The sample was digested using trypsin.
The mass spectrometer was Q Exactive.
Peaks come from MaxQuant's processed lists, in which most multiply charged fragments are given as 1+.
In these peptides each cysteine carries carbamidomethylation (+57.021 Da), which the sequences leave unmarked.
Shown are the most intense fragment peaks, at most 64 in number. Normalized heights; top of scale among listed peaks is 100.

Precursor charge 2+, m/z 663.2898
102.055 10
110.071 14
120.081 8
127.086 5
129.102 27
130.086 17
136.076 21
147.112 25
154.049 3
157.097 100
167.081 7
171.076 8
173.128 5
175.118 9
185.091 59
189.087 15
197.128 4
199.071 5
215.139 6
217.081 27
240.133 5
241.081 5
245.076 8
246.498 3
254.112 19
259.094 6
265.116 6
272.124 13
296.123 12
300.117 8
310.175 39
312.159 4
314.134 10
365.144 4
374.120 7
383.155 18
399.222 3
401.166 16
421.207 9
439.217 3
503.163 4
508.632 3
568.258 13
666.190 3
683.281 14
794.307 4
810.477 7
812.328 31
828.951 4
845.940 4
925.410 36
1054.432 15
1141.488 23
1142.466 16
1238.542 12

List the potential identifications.
SPSEIEDEEYK (almost certain, 99%)

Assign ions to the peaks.
- E immonium, 102.055
- y_1-H2O, 129.102
- y_1-NH3, 130.086
- Y immonium, 136.076
- y_1, 147.112
- a_2, 157.097
- b_2-H2O, 167.081
- b_2, 185.091
- int SE-CO, 189.087
- int SE-H2O, 199.071
- int SE, 217.081
- int EE-H2O, 241.081
- int ED, 245.076
- b_3-H2O, 254.112
- int EE, 259.094
- b_3, 272.124
- int PSE-H2O, 296.123
- y_2, 310.175
- int PSE, 314.134
- int EDE, 374.120
- b_4-H2O, 383.155
- b_4, 401.166
- y_3-H2O, 421.207
- y_3, 439.217
- int EDEE, 503.163
- y_4, 568.258
- y_5, 683.281
- y_6, 812.328
- y_7, 925.410
- y_9, 1141.488
- y_10, 1238.542

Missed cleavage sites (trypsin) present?
No missed cleavages.